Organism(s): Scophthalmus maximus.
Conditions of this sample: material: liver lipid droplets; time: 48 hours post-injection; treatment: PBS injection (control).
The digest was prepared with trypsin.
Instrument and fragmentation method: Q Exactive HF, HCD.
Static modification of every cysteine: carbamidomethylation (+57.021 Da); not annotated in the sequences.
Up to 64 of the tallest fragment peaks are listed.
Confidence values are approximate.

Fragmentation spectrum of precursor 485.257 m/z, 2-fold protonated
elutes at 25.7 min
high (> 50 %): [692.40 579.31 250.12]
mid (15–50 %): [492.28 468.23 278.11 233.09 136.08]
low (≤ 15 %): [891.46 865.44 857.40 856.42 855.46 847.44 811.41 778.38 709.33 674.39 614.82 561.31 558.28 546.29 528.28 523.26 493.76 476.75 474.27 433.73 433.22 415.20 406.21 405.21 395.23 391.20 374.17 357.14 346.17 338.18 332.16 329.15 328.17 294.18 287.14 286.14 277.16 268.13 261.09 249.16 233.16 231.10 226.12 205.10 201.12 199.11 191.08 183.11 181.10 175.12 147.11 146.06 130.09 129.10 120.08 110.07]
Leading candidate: NYLSPTFK, 0.99
Mods: none | Molecular formula: C46H68N10O13 | Calculated mass: 968.4967 Da | Matched intensity: 71% | Cleavages seen: 7 of 7 | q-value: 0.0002
Marked peaks: 250.12 (a2), 692.40 (y6), 579.31 (y5), 136.08 (imm. Y), 492.28 (y4), 278.11 (b2), 294.18 (y2), 120.08 (imm. F), 391.20 (b3), 147.11 (y1), 674.39 (y6-H2O), 855.46 (y7), 129.10 (y1-H2O), 561.31 (y5-H2O), 201.12 (LS internal), 346.17 (PTF internal), 474.27 (y4-H2O), 261.09 (b2-NH3), 374.17 (b3-NH3), 183.11 (LS-H2O internal), 395.23 (y3), 130.09 (y1-NH3), 328.17 (PTF-H2O internal), 199.11 (PT internal), 181.10 (PT-H2O internal), 476.75 (precursor-NH3(2+)), 268.13 (SPT-H2O internal), 277.16 (y2-NH3), 286.14 (SPT internal)